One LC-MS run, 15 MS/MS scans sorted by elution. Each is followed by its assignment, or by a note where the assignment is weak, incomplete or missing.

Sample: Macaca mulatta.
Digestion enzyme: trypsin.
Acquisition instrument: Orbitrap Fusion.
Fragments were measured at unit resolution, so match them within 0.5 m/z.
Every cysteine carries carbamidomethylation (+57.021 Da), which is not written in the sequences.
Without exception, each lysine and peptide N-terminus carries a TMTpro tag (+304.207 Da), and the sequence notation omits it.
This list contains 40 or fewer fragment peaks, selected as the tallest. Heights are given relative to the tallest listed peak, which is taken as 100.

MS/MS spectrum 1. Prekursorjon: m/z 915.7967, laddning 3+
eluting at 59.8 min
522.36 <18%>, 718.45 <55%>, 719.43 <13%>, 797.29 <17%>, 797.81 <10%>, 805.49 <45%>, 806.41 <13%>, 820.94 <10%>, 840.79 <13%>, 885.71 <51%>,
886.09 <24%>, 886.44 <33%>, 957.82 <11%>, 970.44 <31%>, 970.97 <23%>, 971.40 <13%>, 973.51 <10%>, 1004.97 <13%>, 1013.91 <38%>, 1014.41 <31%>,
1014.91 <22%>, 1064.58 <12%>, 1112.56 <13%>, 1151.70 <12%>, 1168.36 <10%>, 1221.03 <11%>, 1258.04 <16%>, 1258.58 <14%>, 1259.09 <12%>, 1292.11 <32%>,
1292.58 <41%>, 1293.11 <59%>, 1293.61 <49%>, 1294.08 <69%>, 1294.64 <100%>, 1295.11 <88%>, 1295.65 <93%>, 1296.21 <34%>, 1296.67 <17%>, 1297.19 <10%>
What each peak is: nothing assigned
Likeliest peptide: unassigned

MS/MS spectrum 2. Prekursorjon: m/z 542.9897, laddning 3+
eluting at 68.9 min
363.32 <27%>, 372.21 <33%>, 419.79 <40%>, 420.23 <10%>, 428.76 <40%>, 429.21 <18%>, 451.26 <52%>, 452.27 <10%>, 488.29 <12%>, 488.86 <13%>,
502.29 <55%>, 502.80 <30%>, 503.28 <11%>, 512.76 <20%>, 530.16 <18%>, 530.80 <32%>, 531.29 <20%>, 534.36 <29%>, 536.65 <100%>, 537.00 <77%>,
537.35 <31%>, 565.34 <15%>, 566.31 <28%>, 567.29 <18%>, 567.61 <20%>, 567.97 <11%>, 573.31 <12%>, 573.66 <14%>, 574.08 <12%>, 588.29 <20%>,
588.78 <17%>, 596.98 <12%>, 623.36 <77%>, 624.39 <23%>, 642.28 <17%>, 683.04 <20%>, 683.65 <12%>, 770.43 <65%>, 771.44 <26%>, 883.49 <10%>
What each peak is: nothing assigned
Likeliest peptide: no peptide assigned

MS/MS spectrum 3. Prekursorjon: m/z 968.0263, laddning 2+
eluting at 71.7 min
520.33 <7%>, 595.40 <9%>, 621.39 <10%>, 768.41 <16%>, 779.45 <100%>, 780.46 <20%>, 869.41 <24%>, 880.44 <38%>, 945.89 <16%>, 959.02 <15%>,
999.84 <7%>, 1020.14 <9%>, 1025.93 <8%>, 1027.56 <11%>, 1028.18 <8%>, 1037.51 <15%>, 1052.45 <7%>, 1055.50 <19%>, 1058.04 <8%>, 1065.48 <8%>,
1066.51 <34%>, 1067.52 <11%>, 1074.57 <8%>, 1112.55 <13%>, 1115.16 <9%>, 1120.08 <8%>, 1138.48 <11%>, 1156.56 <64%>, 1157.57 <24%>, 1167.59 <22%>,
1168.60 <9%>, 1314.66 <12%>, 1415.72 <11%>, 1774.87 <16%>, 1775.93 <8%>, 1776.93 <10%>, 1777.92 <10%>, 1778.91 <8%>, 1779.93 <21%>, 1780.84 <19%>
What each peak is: nothing assigned
Likeliest peptide: no reliable match

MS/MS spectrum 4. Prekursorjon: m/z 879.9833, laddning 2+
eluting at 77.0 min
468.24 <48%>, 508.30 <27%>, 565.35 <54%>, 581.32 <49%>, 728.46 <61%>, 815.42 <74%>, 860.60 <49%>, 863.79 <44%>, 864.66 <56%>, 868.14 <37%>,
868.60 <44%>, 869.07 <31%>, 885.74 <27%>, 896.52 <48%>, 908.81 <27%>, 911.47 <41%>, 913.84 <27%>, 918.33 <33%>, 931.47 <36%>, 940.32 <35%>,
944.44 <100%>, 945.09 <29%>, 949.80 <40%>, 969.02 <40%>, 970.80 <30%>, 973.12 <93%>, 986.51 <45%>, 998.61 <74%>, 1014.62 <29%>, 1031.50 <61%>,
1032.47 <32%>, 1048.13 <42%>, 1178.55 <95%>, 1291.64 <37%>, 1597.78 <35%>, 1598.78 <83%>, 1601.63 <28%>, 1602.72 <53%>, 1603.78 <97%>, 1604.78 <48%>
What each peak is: nothing assigned
Likeliest peptide: no reliable match

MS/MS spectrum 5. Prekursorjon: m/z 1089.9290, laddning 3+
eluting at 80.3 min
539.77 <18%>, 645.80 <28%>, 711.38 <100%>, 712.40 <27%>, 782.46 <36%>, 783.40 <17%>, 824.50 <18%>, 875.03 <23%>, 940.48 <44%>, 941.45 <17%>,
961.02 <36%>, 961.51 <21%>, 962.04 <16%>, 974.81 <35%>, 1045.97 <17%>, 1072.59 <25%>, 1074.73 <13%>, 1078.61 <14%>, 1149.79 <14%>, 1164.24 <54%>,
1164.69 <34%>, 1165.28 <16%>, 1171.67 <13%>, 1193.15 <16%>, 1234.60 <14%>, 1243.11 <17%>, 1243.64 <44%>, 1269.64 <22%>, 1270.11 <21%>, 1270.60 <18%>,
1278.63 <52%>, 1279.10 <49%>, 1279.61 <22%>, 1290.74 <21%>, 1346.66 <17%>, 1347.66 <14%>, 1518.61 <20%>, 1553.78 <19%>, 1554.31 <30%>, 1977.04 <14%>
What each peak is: nothing assigned
Likeliest peptide: no peptide assigned

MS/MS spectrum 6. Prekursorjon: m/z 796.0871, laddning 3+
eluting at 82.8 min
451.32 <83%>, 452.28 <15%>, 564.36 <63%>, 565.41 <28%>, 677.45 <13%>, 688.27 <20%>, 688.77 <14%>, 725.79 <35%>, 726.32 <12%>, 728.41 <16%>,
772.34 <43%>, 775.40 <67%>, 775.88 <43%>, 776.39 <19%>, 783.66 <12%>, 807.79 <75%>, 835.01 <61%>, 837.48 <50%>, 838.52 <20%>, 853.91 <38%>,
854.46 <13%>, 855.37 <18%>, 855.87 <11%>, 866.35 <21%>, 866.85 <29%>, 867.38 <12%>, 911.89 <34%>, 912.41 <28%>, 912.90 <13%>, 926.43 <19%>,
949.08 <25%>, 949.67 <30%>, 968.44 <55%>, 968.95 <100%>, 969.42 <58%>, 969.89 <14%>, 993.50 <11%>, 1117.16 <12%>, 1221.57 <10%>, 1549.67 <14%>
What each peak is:
| m/z | ion |
|---|---|
| 451.32 | y1+ |
| 564.36 | y2+ |
| 677.45 | y3+ |
| 837.48 | y4+ |
| 993.50 | y6+ |
| 1221.57 | b7+ |
| 725.79 | b10++ |
| 1549.67 | b11+ |
| 775.40 | b11++ |
| 855.37 | b12++ |
| 911.89 | b13++ |
| 968.95 | b14++ |
| 688.27 | b9-H2O++ |
| 452.28 | y1+ iso1 |
| 565.41 | y2+ iso1 |
| 838.52 | y4+ iso1 |
Likeliest peptide: TNYNTCYTAGVCLLK
Match probability: 90%
Other possibilities: none
Chemical formula: C92[13C]14H170N22[15N]4O31S2
Calculated monoisotopic mass: 2385.2318 Da
Bonds covered: 7 of 14
Protein: Ectodysplasin-A (EDA, F7EZD2)

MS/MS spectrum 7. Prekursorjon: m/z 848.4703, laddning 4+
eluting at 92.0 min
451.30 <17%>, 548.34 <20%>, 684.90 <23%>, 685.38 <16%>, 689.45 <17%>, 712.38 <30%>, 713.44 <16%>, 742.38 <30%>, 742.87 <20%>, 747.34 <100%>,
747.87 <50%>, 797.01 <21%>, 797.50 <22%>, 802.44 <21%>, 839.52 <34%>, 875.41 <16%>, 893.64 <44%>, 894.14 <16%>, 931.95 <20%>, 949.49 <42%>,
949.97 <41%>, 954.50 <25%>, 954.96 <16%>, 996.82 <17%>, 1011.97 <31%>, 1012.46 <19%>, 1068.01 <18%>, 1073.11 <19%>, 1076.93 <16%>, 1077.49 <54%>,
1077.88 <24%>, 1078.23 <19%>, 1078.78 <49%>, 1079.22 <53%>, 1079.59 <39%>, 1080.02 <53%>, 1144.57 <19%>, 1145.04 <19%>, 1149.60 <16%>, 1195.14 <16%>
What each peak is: nothing assigned
Likeliest peptide: none found

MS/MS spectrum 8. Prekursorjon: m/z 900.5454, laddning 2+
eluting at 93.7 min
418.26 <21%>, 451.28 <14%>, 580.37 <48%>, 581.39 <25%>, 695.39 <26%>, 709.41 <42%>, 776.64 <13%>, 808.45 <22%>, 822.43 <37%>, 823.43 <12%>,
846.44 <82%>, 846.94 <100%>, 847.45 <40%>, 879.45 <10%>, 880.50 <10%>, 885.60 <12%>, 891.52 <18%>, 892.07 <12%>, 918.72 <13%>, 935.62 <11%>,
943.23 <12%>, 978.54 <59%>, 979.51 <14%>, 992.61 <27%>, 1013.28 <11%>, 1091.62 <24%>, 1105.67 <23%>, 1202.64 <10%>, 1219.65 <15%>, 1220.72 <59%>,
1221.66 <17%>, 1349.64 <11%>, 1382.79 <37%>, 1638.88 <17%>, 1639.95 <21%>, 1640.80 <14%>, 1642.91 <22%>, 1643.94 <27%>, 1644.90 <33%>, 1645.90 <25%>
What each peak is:
| m/z | ion |
|---|---|
| 451.28 | y1+ |
| 580.37 | y2+ |
| 709.41 | y3+ |
| 879.45 | y5+ |
| 992.61 | y6+ |
| 1219.65 | y8+ |
| 581.39 | b2+ |
| 808.45 | b4+ |
| 1091.62 | b7+ |
| 1220.72 | b8+ |
| 1349.64 | b9+ |
| 1202.64 | b8-H2O+ or y8-NH3+ |
| 891.52 | precursor-H2O++ |
| 1221.66 | b8+ iso1 |
Likeliest peptide: YLLNIVAEEK
Match probability: 75%
Other possibilities: none

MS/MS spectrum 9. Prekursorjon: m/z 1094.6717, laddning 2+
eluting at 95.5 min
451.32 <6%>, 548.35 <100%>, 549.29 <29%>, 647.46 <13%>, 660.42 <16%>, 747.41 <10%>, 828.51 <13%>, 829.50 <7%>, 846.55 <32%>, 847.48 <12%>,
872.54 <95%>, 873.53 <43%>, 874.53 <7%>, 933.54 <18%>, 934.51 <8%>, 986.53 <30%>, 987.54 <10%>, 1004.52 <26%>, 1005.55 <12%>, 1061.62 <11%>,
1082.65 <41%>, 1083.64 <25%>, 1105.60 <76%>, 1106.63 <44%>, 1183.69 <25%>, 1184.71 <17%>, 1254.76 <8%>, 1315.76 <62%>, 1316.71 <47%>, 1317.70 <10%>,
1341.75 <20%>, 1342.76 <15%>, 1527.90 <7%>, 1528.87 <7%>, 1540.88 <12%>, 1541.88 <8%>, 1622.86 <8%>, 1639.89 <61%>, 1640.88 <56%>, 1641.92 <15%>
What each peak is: nothing assigned
Likeliest peptide: unassigned

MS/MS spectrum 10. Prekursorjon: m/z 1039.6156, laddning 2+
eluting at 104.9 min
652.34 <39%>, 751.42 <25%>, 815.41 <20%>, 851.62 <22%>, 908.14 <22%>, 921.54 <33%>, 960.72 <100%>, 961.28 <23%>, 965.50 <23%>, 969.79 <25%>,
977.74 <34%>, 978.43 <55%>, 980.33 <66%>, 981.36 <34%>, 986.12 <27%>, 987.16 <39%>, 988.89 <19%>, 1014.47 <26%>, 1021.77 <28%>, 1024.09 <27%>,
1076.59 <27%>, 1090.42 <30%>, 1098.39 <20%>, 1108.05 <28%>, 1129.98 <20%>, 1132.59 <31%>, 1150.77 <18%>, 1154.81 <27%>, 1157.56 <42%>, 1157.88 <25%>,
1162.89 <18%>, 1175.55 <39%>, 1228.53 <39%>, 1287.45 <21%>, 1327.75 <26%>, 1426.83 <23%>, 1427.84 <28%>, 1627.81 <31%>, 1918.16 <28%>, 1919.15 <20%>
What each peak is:
| m/z | ion |
|---|---|
| 815.41 | y7+ |
| 1157.56 | y10+ |
| 1228.53 | y11+ |
| 1327.75 | y12+ |
| 1426.83 | y13+ |
| 652.34 | b3+ |
| 751.42 | b4+ |
| 921.54 | b6+ |
| 1150.77 | b8+ |
| 1132.59 | b8-H2O+ |
Likeliest peptide: FTVVVATQLPESTLLR
Match probability: 90%
Other possibilities: none
Chemical formula: C89[13C]7H161N21[15N]2O27
Calculated monoisotopic mass: 2077.2108 Da
Bonds covered: 6 of 15

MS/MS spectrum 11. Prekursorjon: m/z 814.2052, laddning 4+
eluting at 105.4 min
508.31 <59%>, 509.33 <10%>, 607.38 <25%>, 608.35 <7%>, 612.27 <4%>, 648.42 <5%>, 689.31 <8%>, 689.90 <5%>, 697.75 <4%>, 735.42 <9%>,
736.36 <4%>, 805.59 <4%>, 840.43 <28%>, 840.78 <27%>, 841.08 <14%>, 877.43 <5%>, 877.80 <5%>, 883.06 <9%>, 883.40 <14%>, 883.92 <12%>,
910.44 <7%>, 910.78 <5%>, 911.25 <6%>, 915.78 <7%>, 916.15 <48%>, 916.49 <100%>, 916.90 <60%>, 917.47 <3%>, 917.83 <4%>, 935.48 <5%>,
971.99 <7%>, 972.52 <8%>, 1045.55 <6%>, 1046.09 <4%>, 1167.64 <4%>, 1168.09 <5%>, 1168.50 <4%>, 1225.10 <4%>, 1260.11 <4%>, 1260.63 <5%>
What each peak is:
| m/z | ion |
|---|---|
| 508.31 | y2+ |
| 607.38 | y3+ |
| 735.42 | y4+ |
| 972.52 | b12++ |
| 1045.55 | b13++ |
| 1167.64 | b15++ |
| 1260.11 | b17++ |
| 648.42 | b3-H2O+ |
| 509.33 | y2+ iso1 |
| 608.35 | y3+ iso1 |
| 736.36 | y4+ iso1 |
Likeliest peptide: ITFPVDFVTADKFDENAQVGK
Match probability: 90%
Other possibilities: none
Chemical formula: C131[13C]21H236N28[15N]6O43
Calculated monoisotopic mass: 3252.7852 Da
Bonds covered: 6 of 20

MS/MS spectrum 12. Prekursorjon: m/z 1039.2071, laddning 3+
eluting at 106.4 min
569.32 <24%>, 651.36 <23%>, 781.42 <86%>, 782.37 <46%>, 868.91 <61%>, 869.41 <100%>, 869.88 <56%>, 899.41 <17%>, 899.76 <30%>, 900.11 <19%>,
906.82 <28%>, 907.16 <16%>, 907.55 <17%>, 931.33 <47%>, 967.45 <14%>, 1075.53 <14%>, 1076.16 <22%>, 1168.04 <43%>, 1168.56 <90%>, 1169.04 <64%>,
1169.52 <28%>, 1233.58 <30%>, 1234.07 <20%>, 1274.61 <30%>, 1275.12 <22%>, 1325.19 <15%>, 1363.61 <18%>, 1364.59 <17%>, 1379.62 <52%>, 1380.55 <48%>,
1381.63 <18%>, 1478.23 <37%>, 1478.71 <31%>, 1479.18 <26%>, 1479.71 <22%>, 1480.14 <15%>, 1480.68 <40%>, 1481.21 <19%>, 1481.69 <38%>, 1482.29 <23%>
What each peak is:
| m/z | ion |
|---|---|
| 651.36 | y3+ |
| 869.41 | y12++ |
| 1075.53 | y16++ |
| 1168.56 | y17++ |
| 1274.61 | y19++ |
| 569.32 | b2+ |
| 781.42 | b4+ |
| 967.45 | b5+ |
| 1379.62 | b9+ |
| 1233.58 | b18++ |
| 782.37 | b4+ iso1 |
| 1380.55 | b9+ iso1 |
Likeliest peptide: YTPDWPSLDSRPLPSWFDEAK
Match probability: 60%
Other possibilities: none

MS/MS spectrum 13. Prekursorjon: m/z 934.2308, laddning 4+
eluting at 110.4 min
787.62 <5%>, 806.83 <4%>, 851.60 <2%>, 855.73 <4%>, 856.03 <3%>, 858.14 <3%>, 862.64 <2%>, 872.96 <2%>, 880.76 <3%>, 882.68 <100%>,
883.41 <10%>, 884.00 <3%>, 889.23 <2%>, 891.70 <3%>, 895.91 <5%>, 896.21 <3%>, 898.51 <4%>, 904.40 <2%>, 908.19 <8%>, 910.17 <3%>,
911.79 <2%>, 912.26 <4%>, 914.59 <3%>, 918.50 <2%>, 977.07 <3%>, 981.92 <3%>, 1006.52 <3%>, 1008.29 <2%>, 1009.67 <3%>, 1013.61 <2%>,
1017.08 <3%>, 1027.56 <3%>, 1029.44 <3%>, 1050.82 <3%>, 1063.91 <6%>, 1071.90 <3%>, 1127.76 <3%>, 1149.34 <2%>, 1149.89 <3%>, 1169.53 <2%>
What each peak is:
| m/z | ion |
|---|---|
| 1006.52 | y8+ |
| 1169.53 | y9+ |
Likeliest peptide: GNKPDFHLAMPTDQAEGFYNSFLEQLR
Match probability: 55%
Other possibilities: none

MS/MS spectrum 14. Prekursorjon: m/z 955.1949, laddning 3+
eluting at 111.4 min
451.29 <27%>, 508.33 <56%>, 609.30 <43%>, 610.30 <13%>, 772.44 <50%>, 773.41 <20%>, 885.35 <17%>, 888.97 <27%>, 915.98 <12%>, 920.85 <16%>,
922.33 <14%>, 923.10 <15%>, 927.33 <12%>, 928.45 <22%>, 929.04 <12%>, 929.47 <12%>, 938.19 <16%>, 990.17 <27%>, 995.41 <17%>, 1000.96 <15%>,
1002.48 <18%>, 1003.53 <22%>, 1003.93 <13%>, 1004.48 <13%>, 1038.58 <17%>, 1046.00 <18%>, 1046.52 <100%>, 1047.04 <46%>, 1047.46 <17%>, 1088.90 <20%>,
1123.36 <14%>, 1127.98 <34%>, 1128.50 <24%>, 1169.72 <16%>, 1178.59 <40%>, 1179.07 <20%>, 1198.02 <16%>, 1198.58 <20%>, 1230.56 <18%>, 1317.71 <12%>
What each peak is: nothing assigned
Likeliest peptide: unidentified

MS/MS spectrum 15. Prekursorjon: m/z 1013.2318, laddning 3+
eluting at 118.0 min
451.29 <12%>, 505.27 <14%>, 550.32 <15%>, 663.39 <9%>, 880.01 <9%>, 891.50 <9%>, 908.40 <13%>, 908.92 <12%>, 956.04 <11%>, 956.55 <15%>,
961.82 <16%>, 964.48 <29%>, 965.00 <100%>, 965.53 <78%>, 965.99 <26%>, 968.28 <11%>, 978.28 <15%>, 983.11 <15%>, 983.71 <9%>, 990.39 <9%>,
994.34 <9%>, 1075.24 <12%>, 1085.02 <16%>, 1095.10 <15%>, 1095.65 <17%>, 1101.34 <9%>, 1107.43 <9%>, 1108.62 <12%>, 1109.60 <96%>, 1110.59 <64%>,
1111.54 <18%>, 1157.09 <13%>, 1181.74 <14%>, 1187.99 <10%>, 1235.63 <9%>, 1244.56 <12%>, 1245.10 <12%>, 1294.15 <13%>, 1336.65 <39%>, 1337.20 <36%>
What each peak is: nothing assigned
Likeliest peptide: no peptide assigned